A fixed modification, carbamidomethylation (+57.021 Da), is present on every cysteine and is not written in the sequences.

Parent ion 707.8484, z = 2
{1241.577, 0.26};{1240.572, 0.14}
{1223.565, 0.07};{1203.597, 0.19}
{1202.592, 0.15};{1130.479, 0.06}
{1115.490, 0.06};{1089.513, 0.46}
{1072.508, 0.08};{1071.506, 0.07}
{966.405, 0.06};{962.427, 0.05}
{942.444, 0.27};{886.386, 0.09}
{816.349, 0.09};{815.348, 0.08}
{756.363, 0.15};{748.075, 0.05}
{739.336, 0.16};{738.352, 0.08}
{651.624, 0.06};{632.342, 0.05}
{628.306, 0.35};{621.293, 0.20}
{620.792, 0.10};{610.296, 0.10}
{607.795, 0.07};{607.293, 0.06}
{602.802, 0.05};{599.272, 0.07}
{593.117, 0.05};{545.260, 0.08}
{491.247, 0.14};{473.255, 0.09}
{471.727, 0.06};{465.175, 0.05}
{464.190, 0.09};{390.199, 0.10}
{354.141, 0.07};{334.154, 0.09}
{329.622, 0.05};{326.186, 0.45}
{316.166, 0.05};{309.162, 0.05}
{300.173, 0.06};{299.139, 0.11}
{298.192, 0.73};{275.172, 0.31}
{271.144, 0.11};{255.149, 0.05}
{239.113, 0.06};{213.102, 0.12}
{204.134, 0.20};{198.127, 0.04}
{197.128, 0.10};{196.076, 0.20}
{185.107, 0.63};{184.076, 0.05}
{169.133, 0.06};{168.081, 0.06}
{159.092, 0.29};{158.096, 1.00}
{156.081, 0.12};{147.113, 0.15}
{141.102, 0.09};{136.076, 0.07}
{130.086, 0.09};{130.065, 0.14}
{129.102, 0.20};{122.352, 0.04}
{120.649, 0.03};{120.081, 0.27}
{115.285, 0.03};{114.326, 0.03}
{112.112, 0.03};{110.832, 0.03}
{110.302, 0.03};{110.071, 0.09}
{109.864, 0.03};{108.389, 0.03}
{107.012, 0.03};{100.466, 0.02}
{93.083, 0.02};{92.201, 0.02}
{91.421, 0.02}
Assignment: [Delta:H(2)C(2)]-WLFWQHTDAGK
Certainty: 60%
Also possible: anything else (prob. 40%)
Observed mass: 1413.682 Da
Labelled peaks:
y1 +K 147.113
y2 +G 204.134
y3 +A 275.172
y4 +D 390.199
y5 +T 491.247
y6 +H 628.306
y7 +Q 756.363
y8 +W 942.444
y8^2+ 471.727
y9 +F 1089.513
y9^2+ 545.260
y10 +L 1202.592
b1 +[Delta:H(2)C(2)]-W 213.102
b2 +L 326.186
b3 +F 473.255
y1-H2O 129.102
y1-NH3 130.086
y6-H2O 610.296
y7-H2O 738.352
y7-NH3 739.336
y9-H2O 1071.506
a1 185.107
a2 298.192
internal HT 239.113
internal FW 334.154
internal HTD 354.141
internal FWQH 599.272
imm. H 110.071
imm. F 120.081
imm. W 159.092
y9-H2O iso1 1072.508
y10 iso1 1203.597

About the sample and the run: The sample is from Prevotella intermedia ATCC 25611 = DSM 20706. Sample conditions: strain: ATCC 25611. The sample was digested using trypsin. The instrument was Orbitrap Fusion Lumos.